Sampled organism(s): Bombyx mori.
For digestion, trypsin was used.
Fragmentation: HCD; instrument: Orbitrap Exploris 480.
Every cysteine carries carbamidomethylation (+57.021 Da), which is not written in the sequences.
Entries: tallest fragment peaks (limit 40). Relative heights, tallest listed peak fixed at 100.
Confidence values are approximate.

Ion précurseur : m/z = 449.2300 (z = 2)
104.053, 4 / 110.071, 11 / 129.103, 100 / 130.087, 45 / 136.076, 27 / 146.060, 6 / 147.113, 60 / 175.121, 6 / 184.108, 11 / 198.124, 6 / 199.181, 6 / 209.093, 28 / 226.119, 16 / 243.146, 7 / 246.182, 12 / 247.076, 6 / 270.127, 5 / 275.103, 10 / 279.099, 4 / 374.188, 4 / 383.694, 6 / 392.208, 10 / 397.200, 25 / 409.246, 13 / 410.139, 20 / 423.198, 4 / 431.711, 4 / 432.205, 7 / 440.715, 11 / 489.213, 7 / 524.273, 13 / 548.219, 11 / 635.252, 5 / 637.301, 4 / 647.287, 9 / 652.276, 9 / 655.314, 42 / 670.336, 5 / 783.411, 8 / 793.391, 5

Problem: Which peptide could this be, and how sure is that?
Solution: NKMDYVK, secure

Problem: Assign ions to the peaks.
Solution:
129.103 y1-H2O
147.113 y1
130.087 y1-NH3
655.314 y5
136.076 Imm-Y
410.139 int MDY
226.119 b2-NH3
524.273 y4
409.246 y3
246.182 y2
440.715 precursor-NH3(2+)
392.208 y6(2+)
652.276 b5
783.411 y6
489.213 b4
243.146 b2
247.076 int MD
383.694 y6-NH3(2+)
635.252 b5-NH3
374.188 b3
104.053 Imm-M
637.301 y5-H2O
279.099 int DY

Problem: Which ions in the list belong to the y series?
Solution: y1, y2, y3, y4, y5 and y6.

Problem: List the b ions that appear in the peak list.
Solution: b2, b3, b4 and b5.

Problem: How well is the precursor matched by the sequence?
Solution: The expected m/z is 449.2286, making the error +3.2 ppm.

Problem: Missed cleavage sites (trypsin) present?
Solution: After K2; 1 in total.